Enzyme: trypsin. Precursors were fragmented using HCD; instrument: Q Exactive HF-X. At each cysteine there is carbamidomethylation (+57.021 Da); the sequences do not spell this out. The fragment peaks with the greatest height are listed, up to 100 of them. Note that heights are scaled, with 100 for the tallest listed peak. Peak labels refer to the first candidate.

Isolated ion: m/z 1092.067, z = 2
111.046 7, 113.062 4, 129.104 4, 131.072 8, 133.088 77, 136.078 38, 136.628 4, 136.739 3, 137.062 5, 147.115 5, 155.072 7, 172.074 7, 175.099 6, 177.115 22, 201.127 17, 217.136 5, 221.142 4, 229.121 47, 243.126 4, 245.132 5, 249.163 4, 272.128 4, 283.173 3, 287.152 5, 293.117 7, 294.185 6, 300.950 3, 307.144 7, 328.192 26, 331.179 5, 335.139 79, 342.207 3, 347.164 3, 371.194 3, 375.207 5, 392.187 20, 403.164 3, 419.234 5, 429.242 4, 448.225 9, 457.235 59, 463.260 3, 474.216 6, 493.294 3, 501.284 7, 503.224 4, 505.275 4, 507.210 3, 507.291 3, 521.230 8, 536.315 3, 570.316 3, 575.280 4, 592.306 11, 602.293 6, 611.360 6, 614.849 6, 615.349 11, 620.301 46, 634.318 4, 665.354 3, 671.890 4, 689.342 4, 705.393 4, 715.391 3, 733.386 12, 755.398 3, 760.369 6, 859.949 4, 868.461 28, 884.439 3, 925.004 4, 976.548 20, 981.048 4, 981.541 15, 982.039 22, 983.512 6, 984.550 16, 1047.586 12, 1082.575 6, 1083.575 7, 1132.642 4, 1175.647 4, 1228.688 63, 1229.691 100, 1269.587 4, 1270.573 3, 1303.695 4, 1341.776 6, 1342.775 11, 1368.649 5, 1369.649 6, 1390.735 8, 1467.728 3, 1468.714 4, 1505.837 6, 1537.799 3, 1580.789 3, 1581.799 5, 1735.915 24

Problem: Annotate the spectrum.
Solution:
147.12	y1
294.19	y2
536.32	y4
665.35	y5
976.55	y8
1047.59	y9
1175.65	y10
1303.70	y11
1390.74	y12
1537.80	y13
1735.92	y15
868.46	y15^2
925.00	y16^2
172.07	b2
335.14	b3
448.23	b4
129.10	y1-H2O
859.95	y15-NH3^2
307.14	a3
136.08	immonium Y

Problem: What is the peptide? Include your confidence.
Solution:
#1 NGYIPTFSQQAPTLEEIFK	secure